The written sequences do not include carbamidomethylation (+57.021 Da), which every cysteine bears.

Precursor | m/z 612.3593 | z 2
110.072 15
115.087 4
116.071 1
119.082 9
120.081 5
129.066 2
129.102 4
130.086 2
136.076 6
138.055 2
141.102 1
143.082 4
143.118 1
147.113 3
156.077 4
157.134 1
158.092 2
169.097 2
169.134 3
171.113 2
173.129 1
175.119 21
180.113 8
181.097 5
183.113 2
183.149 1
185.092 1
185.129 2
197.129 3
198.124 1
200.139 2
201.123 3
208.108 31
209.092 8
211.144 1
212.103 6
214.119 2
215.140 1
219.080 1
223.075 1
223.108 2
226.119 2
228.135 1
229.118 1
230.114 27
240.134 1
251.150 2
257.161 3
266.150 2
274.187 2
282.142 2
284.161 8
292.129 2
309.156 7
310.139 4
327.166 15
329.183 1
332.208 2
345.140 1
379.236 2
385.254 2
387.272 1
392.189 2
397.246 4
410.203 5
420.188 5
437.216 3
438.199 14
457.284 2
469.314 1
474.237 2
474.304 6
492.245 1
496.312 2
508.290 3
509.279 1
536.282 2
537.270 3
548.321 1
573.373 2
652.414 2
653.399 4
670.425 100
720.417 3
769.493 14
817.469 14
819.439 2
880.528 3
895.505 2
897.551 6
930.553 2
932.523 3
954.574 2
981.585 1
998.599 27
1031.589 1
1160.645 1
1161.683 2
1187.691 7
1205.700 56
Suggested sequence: QPTQVPVSLVR
P(correct): 99%
Modified residues: none | Elemental formula: C54H94N16O16 | Precursor mass error: +0.6 ppm | Explained intensity: 62% | Cleavages seen: 9 of 10 | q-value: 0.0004 | Precursor neutral mass: 1222.704 Da | Residues the ladder does not order: Q1-P2
Fragment matches:
158.092 y1-NH3
169.134 int. VP-CO
173.129 int. SL-CO
175.119 y1
183.113 int. SL-H2O
197.129 int. VP
198.124 a2
200.139 int. QV-CO
201.123 int. SL
208.108 b2-H2O
209.092 b2-NH3
212.103 int. TQ-H2O
226.119 b2
228.135 int. QV
230.114 int. TQ
257.161 y2-NH3
266.150 int. PVS-H2O
274.187 y2
284.161 int. PVS
309.156 b3-H2O
310.139 b3-NH3
327.166 b3
329.183 int. TQV
385.254 y7++
387.272 y3
397.246 int. PVSL
437.216 b4-H2O
438.199 b4-NH3
474.304 y4
496.312 int. PVSLV
536.282 b5-H2O
537.270 b5-NH3
573.373 y5
652.414 y6-H2O
653.399 y6-NH3
670.425 y6
769.493 y7
819.439 b8-H2O
880.528 y8-NH3
897.551 y8
932.523 b9-H2O
998.599 y9
1031.589 b10-H2O

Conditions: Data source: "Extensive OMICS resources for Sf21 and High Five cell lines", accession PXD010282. Species listed for the study: Spodoptera frugiperda and Trichoplusia ni. Sample details: strain: Sf21; material: cells; extract: tryptic peptides, high pH reversed-phase prefractionated; method: MaxQuant Andromeda peak list, HCD FTMS. The peptides result from digestion with trypsin. The peak lists were processed by MaxQuant, which moves fragments of known charge to their 1+ m/z.